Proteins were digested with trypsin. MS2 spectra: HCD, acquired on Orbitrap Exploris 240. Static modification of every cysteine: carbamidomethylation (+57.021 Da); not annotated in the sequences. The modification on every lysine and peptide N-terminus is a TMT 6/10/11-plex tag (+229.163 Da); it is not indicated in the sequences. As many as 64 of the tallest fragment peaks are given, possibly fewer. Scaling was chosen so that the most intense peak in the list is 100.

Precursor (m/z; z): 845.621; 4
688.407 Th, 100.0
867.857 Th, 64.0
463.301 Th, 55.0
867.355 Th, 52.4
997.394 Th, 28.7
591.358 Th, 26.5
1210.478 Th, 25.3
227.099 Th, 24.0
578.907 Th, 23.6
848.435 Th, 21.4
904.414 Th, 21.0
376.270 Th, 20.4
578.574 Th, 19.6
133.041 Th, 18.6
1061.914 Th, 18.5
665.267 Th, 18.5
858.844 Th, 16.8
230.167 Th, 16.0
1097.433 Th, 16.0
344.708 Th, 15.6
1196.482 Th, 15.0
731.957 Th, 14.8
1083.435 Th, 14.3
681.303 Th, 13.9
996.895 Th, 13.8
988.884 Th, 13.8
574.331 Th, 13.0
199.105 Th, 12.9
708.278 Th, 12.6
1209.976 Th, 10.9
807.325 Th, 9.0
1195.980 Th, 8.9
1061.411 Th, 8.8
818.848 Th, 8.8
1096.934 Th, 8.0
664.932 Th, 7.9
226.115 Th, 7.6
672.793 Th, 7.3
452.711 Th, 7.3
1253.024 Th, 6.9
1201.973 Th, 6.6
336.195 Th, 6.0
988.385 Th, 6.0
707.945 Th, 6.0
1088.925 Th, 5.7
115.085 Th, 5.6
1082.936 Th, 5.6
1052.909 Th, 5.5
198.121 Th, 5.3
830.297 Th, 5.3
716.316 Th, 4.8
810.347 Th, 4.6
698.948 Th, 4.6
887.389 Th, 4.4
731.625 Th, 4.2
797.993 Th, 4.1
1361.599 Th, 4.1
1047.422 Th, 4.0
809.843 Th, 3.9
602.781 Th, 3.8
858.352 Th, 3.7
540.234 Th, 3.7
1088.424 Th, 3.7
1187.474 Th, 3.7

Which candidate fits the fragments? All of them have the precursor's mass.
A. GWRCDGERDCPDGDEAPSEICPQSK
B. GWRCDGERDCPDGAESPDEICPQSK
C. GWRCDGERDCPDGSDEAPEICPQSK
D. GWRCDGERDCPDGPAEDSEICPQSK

C, sequence GWRCDGERDCPDGSDEAPEICPQSK.

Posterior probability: 99%
Peak annotations: {"376.270": "y(1)", "463.301": "y(2)", "591.358": "y(3)", "688.407": "y(4)", "344.708": "y(4)++", "848.435": "y(5)", "904.414": "b(5)", "452.711": "b(5)++", "1361.599": "b(9)", "681.303": "b(9)++", "809.843": "b(11)++", "540.234": "b(11)+++", "867.355": "b(12)++", "578.574": "b(12)+++", "996.895": "b(15)++", "664.932": "b(15)+++", "1061.411": "b(16)++", "707.945": "b(16)+++", "1096.934": "b(17)++", "731.625": "b(17)+++", "1209.976": "b(19)++", "574.331": "y(3)-NH3", "336.195": "y(4)-NH3++", "887.389": "b(5)-NH3", "672.793": "b(9)-NH3++", "858.352": "b(12)-H2O++", "858.844": "b(12)-NH3++", "988.385": "b(15)-NH3++", "1052.909": "b(16)-NH3++", "1088.424": "b(17)-NH3++", "198.121": "int PQ-CO", "199.105": "int PE-CO", "226.115": "int PQ", "227.099": "int PE", "133.041": "immonium C(cam)", "230.167": "intact tag", "578.907": "b(12)+++ isotope", "665.267": "b(15)+++ isotope", "708.278": "b(16)+++ isotope", "810.347": "b(11)++ isotope", "867.857": "b(12)++ isotope", "988.884": "b(15)-NH3++ isotope", "997.394": "b(15)++ isotope", "1061.914": "b(16)++ isotope", "1088.925": "b(17)-NH3++ isotope", "1097.433": "b(17)++ isotope", "1210.478": "b(19)++ isotope"}